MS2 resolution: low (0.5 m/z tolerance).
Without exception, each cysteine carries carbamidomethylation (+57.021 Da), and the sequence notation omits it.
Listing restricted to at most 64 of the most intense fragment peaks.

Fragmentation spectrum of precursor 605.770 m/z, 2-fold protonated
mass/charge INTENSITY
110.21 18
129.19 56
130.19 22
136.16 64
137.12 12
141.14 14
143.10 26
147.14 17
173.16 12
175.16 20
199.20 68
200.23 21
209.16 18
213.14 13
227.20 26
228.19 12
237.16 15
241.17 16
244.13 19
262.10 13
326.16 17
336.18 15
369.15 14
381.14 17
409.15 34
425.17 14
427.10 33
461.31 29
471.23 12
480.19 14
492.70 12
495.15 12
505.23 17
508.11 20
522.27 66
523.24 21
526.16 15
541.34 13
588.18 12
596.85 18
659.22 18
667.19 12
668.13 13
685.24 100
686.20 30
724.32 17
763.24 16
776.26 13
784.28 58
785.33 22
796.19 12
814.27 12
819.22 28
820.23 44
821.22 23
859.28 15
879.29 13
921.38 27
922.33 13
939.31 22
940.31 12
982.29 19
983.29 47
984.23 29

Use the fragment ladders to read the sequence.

The 2+ precursor at m/z 605.770 corresponds to a neutral mass of 1209.525 Da.

y series, read from the C-terminus, beginning at water plus a proton (19.018):
y1 175.16: +156.14 = R
y2 262.10: +86.94 = S
y3 425.17: +163.07 = Y
y4 522.27: +97.10 = P
y5 685.24: +162.97 = Y
y6 784.28: +99.04 = V
y7 921.38: +137.10 = H
Gap between the last y ion and the whole peptide (MH+): 289.15 = a gap that could be C(+57.02) + E

b ladder as read from the N-terminus, with a proton (1.007) as the base:
b(n) 427.10: +426.09 = a gap, not read here
b(n) 526.16: +99.06 = V

So far the sequence reads <289.15>HVYPYSR, with masses in place of the unread parts.

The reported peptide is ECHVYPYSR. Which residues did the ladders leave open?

289.15: EC[+57.0215], 289.073 by calculation
The peptide's calculated mass is 1209.524 Da.

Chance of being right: 99%
What each peak is:
immonium Y: 136.16
y1: 175.16
y2-H2O: 244.13
y2: 262.10
b3-H2O: 409.15
y3: 425.17
b3: 427.10
y7 2+: 461.31
y4-NH3: 505.23
b4-H2O: 508.11
y4: 522.27
y4 13C: 523.24
b4: 526.16
y8 2+: 541.34
p-H2O 2+: 596.85
y5: 685.24
y5 13C: 686.20
y6: 784.28
y6 13C: 785.33
y7: 921.38
y7 13C: 922.33